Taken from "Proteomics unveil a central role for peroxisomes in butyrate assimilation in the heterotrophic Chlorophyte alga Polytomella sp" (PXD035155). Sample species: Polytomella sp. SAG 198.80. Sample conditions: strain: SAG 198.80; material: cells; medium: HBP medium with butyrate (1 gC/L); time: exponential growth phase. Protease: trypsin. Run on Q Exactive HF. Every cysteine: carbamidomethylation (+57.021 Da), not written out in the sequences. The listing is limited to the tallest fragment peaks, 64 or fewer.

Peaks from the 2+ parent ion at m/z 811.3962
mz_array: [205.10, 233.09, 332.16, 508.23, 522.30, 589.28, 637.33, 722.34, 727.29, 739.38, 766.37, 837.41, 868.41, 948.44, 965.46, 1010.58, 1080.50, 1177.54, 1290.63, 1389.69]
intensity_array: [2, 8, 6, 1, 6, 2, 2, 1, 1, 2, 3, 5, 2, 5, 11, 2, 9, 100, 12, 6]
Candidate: TMVIPDQAEDALYR (confident)
Monoisotopic mass: 1620.7818 Da | Precursor error: -2.4 ppm | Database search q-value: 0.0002 | Protein match: anthranilate synthase (PPAR00522_LOCUS17232, A0A7S0YMU6) | Order not shown by the fragments: T1-M2, A11-R14
Ions assigned: 205.10: a2, 233.09: b2, 332.16: b3, 522.30: y4, 589.28: y10²⁺, 637.33: y5, 766.37: y6, 837.41: y7, 948.44: y8-NH3, 965.46: y8, 1080.50: y9, 1177.54: y10, 1290.63: y11, 1389.69: y12